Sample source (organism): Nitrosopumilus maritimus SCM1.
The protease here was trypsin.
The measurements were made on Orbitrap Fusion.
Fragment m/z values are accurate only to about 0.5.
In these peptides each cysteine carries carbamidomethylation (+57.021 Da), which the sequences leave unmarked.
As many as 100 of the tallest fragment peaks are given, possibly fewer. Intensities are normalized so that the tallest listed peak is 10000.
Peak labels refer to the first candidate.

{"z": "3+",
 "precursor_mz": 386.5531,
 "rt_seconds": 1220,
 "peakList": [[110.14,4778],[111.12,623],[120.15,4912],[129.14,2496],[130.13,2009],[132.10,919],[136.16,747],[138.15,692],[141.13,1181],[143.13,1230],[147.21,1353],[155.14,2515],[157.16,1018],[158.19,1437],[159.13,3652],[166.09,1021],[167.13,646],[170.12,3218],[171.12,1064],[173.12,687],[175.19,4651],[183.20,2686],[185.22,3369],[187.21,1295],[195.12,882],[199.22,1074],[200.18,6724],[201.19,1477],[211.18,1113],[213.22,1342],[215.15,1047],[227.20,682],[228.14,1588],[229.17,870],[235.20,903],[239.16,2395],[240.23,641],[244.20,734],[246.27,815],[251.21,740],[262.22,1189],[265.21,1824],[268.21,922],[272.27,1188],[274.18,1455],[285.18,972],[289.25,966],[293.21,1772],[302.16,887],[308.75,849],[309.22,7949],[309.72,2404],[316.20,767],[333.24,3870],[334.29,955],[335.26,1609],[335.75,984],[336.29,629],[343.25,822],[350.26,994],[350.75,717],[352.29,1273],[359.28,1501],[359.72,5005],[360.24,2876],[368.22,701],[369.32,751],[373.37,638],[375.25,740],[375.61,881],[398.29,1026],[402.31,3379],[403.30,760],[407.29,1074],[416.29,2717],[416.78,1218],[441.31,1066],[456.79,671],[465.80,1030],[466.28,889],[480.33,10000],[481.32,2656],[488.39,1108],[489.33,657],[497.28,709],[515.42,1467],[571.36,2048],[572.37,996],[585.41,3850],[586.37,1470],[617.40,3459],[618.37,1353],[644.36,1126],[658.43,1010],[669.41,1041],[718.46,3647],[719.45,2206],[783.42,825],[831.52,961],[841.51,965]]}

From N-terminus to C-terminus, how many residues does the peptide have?
Its length is 10 residues.

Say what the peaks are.
175.19 → y1
246.27 → y2
333.24 → y3
480.33 → y4
617.40 → y5
309.22 → y5²⁺
718.46 → y6
359.72 → y6²⁺
831.52 → y7
416.29 → y7²⁺
465.80 → y8²⁺
157.16 → y1-H2O
158.19 → y1-NH3
316.20 → y3-NH3
350.75 → y6-H2O²⁺
211.18 → b2-NH3
200.18 → a2
228.14 → b2 or y2-H2O
110.14 → imm(H)
120.15 → imm(F)
481.32 → y4 M+1
618.37 → y5 M+1
719.45 → y6 M+1

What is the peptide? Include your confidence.
  NLVLTHFSAR	secure, 99%

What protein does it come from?
Ribonuclease Z (rnz, A9A3X2), residues 260 to 269.

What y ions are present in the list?
y1, y2, y3, y4, y5, y6, y7 and y8.

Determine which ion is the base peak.
It is y4 at m/z 480.33: the last 4 residues (FSAR), charge 1+.

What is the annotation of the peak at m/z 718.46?
The peak at m/z 718.46 is y6: the last 6 residues (THFSAR), charge 1+.